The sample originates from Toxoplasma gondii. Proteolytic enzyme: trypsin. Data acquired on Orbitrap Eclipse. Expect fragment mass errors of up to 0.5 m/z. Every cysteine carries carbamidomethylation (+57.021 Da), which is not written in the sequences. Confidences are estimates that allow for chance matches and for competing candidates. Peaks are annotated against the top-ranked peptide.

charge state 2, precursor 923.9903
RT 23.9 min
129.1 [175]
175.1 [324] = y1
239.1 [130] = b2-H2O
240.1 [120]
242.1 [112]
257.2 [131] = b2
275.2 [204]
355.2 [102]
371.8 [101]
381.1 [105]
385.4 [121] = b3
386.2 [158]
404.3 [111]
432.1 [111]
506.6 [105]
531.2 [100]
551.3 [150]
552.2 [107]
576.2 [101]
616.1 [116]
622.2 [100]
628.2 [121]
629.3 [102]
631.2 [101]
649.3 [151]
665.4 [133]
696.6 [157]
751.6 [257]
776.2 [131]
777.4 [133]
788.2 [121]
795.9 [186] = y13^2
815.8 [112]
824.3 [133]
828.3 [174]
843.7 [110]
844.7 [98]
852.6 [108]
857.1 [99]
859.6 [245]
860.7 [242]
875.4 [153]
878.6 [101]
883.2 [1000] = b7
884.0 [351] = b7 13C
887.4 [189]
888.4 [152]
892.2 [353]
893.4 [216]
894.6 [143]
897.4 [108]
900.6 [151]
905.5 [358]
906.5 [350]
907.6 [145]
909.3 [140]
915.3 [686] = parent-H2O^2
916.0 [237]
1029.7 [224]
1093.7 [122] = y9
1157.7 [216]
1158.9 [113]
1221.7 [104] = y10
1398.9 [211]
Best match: QKQLQKEM[Oxidation]EELATVR (95%)
Modified residues: oxidation on M8
Chemical formula: C77H135N23O27S
Monoisotopic mass: 1845.9618 Da
Error: +2.3 ppm
Matched intensity: 27%
Bond coverage: 6 of 14
From protein: ATPase, AAA family protein (TGME49_234420, A0A125YNK2)
Location: 72-86
Stretches of unproven order: Q1-K2, L4-Q5, M8-V14